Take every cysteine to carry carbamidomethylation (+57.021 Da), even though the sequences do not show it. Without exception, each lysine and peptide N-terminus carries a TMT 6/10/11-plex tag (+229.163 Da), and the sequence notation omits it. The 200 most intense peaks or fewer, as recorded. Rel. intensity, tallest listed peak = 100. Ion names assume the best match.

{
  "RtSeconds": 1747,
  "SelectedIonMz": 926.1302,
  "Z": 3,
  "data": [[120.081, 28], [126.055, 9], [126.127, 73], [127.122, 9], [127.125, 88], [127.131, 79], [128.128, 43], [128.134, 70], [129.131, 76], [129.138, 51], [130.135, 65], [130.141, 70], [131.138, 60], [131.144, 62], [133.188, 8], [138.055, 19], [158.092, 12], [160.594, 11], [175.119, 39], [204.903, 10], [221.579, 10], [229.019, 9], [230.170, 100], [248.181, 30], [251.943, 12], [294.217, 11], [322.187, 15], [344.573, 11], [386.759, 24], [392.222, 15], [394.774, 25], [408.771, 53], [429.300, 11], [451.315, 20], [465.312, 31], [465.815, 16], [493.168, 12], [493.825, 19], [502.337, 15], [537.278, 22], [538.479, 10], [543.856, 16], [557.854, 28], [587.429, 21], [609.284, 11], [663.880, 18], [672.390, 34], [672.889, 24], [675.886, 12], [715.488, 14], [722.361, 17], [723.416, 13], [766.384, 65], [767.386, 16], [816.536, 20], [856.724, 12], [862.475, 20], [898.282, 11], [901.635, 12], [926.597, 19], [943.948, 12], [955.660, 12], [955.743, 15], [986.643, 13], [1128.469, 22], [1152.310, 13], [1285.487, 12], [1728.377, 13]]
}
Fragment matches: y1 +R = 175.12, y2 +F = 322.19, y4 +NT = 537.28, y7 +GTA = 766.38, y10 +SCD = 1128.47, b1 +K = 587.43, b1 2+ = 294.22, b2 +Q = 715.49, b3 +T = 816.54, b3 2+ = 408.77, b4 2+ +L = 465.31, b5 +G = 986.64, b5 2+ = 493.83, b6 2+ +Q = 557.85, b8 2+ +ND = 672.39, y1-NH3 = 158.09, b8-NH3 2+ = 663.88, F immonium = 120.08, intact tag = 230.17, reporter = 126.13, reporter = 127.12, reporter = 127.13, reporter = 127.13, reporter = 128.13, reporter = 128.13, reporter = 129.13, reporter = 129.14, reporter = 130.14, reporter = 130.14, reporter = 131.14, reporter = 131.14, b4 2+ isotope = 465.82, b8 2+ isotope = 672.89, y7 isotope = 767.39
Call: KQTLGQNDTGFSCDGTANTFR (99%)
Mods: only the fixed ones; Mass error: +1.3 ppm; Cleavages seen: 12 of 20; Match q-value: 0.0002; Precursor neutral mass: 2775.369 Da; Order taken from the database: N7-D8, T9-F11, S12-D14, G15-A17, N18-T19

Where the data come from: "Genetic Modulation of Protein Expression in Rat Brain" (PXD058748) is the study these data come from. The sample was sourced from Rattus norvegicus. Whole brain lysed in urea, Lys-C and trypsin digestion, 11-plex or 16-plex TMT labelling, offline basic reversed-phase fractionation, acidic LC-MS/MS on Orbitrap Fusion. Experimental condition: material: whole brain. Digestion of the proteins employed trypsin. Tandem mass spectra were obtained on Orbitrap Fusion by means of HCD fragmentation.